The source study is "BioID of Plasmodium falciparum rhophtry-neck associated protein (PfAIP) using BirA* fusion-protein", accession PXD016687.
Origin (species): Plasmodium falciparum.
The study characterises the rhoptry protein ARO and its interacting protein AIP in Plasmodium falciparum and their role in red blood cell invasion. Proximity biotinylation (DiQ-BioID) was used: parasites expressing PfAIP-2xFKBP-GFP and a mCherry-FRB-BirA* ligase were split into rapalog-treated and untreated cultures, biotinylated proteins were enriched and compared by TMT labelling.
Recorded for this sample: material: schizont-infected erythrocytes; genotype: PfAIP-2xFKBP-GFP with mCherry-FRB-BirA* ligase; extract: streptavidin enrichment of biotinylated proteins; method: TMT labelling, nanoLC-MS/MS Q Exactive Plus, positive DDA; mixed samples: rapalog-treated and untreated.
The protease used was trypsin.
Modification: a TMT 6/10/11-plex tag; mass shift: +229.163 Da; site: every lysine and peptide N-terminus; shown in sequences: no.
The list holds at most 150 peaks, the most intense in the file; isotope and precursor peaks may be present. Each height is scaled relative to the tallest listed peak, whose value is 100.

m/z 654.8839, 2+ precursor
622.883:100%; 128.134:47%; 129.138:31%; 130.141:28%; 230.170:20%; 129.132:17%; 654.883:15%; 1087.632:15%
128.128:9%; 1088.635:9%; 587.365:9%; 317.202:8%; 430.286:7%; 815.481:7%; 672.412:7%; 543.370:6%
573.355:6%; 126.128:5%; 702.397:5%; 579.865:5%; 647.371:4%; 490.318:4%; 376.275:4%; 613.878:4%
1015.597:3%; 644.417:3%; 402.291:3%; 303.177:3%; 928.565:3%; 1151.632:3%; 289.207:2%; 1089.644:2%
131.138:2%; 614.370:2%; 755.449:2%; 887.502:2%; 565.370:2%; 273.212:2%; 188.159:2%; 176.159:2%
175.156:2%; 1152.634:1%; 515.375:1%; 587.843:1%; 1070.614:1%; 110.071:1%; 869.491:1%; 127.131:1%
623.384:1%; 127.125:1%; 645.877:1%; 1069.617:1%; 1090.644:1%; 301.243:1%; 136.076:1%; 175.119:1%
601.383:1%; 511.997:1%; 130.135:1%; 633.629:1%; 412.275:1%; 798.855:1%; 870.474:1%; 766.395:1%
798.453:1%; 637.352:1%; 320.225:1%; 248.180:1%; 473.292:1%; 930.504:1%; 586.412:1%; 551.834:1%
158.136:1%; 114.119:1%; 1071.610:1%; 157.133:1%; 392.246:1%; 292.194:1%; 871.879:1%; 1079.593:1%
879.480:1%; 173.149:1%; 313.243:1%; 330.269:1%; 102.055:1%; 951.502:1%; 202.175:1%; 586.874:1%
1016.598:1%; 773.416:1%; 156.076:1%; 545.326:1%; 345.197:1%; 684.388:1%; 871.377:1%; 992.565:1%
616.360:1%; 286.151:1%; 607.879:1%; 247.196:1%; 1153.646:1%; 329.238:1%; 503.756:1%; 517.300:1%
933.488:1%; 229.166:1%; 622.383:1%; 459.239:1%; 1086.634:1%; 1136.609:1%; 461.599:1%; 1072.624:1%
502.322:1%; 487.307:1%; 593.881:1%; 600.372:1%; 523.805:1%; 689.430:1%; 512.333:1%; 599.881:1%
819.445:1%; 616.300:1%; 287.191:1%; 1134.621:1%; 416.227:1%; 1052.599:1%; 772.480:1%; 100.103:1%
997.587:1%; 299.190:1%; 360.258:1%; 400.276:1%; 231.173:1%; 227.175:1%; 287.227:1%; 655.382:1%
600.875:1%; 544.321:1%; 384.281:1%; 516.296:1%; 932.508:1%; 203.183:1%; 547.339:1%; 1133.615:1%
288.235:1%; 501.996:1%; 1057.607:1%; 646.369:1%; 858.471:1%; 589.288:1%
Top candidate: SLLEM[Oxidation]NK, 99%
PTMs: oxidation on M5; Molecular formula: C51[13C]8H103N11[15N]2O17S; Precursor mass error: +0.6 ppm; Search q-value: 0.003; Termini: one end was not made by the enzyme; Residues whose order the peaks leave open: none
Explained peaks: y1 (376.275), y2 (490.318), y3 (637.352), y4 (766.395), y5 (879.480), y6 (992.565), b1 (317.202), b2 (430.286), b3 (543.370), b4 (672.412), b5 (819.445), b6 (933.488), y2-NH3 (473.292), y3-CH4SO (573.355), y4-CH4SO (702.397), y5-CH4SO (815.481), y6-CH4SO (928.565), b2-H2O (412.275), b5-CH4SO (755.449), b6-CH4SO (869.491), a1 (289.207), a2 (402.291), a3 (515.375), a4 (644.417), prec-CH4SO++ (622.883), prec-H2O++ (645.877), prec-NH3++ (646.369), prec++ (654.883), E immonium (102.055), intact tag (230.170), tag reporter (126.128), tag reporter (127.125), tag reporter (127.131), tag reporter (128.128), tag reporter (128.134), tag reporter (129.132), tag reporter (129.138), tag reporter (130.135), tag reporter (130.141), tag reporter (131.138), intact tag iso1 (231.173), prec-CH4SO++ iso1 (623.384), prec++ iso1 (655.382)